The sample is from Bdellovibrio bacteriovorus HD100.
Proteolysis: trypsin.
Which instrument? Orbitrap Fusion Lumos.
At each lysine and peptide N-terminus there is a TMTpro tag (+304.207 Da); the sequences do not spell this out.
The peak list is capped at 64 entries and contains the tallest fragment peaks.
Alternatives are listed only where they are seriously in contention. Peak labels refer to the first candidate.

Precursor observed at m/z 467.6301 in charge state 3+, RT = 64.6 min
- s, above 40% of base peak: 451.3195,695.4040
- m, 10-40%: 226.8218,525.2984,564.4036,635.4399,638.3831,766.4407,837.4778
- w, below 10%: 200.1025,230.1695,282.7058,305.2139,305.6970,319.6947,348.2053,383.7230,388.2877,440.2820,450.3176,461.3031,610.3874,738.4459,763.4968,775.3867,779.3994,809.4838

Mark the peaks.
451.3195 y1 +K, 564.4036 y2 +I, 282.7058 y2^2, 635.4399 y3 +A, 763.4968 y5 +GA, 525.2984 b2 +YG, 638.3831 b3 +L, 695.4040 b4 +G, 766.4407 b5 +A, 837.4778 b6 +A, 440.2820 a1, 610.3874 a3, 738.4459 a5, 809.4838 a6, 200.1025 internal GAA, 305.2139 intact tag

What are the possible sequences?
{"YGLGAAIK": "firm"}

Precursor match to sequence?
0.0 ppm, based on a calculated m/z of 467.6301.

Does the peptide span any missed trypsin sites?
No site was missed.

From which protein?
Peptidase M48 domain-containing protein (Bd2068, Q6MLE4), residues 271 to 278.